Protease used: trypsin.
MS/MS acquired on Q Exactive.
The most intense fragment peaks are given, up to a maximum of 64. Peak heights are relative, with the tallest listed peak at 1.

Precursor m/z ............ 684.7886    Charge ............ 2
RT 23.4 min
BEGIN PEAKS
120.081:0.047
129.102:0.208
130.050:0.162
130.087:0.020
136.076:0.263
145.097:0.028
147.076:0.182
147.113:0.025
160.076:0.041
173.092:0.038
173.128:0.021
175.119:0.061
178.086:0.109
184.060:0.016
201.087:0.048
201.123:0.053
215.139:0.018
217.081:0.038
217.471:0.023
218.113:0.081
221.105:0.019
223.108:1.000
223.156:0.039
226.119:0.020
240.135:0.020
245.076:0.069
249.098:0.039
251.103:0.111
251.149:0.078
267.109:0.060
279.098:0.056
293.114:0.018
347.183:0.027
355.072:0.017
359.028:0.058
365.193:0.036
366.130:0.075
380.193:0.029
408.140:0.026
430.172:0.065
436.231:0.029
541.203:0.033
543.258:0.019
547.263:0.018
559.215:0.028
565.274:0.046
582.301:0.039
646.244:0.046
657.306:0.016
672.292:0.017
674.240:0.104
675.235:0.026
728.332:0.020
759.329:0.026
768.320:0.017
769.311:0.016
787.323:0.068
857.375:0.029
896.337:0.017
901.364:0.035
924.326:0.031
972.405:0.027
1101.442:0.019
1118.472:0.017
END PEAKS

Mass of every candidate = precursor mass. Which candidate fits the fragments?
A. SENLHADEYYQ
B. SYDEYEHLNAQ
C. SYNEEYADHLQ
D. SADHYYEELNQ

Option B, SYDEYEHLNAQ.

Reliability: 0.99
Fragment assignments: 130.050: y1-NH3; 136.076: immonium Y; 147.076: y1; 201.087: y2-NH3; 217.081: DE-CO internal; 218.113: y2; 223.108: a2; 223.156: HL-CO internal; 245.076: DE internal; 249.098: EH-H2O internal; 251.103: b2; 251.149: HL internal; 267.109: EH internal; 279.098: YD internal; 293.114: EY internal; 365.193: HLN internal; 366.130: b3; 380.193: EHL internal; 408.140: YDE internal; 430.172: YEH internal; 436.231: HLNA internal; 543.258: YEHL internal; 559.215: EYEH internal; 565.274: y5-NH3; 582.301: y5; 857.375: y7-NH3; 1101.442: y9-NH3; 1118.472: y9